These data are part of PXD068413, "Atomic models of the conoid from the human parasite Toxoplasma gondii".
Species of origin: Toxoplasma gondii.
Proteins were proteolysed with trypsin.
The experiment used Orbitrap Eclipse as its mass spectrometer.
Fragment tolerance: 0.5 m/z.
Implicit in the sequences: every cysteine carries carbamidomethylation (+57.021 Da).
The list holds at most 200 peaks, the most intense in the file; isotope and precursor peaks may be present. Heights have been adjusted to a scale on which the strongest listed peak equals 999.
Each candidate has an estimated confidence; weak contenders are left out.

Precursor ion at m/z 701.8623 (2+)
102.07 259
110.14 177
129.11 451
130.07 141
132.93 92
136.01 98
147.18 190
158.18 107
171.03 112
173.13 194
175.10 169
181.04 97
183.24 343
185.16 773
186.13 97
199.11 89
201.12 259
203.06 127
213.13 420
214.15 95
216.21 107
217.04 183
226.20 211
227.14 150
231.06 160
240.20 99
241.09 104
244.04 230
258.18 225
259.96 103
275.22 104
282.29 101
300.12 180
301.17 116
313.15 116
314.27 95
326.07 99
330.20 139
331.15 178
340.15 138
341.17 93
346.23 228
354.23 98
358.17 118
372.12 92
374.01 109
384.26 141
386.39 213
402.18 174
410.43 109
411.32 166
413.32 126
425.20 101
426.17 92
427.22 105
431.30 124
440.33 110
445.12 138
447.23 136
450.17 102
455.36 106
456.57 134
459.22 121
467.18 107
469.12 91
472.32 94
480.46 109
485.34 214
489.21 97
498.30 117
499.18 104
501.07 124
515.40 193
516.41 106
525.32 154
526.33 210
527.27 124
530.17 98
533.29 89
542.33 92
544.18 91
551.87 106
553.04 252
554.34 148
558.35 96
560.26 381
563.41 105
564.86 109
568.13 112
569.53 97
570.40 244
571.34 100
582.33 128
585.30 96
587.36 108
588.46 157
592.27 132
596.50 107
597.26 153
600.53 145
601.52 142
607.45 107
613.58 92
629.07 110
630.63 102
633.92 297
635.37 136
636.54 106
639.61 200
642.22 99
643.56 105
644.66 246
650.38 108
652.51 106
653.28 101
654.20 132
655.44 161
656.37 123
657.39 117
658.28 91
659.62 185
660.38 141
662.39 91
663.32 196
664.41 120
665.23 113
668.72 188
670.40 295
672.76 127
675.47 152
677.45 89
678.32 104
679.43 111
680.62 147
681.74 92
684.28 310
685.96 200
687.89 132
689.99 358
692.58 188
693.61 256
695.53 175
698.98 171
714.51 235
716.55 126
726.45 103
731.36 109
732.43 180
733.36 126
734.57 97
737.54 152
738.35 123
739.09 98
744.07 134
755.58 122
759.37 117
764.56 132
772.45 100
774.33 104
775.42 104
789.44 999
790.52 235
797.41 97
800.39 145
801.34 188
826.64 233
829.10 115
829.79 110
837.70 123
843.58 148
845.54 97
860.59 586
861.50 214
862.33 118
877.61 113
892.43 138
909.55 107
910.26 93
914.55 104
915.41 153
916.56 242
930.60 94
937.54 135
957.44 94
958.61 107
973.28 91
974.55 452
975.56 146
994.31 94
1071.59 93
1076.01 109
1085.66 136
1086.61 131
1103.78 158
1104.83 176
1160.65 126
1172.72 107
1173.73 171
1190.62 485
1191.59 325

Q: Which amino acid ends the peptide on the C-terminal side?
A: It is lysine (K).

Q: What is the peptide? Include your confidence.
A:
* VLSENAGGDLTAQK	0.99

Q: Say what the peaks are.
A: 129.11 y1-H2O+ | 147.18 y1+ | 185.16 a2+ | 213.13 b2+ | 275.22 y2+ | 346.23 y3+ | 447.23 y4+ | 525.32 b5-H2O+ | 526.33 b5-NH3+ | 560.26 y5+ | 675.47 y6+ | 732.43 y7+ | 789.44 y8+ | 790.52 y8+ isotope | 860.59 y9+ | 861.50 y9+ isotope | 974.55 y10+ | 975.56 y10+ isotope | 1190.62 y12+ | 1191.59 y12+ isotope

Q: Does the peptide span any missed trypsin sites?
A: Missed sites: 0.

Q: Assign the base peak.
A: m/z 789.44 is assigned as y8+, that is, the last 8 residues (GGDLTAQK), charge 1+.

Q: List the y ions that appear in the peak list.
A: y1, y2, y3, y4, y5, y6, y7, y8, y9, y10 and y12.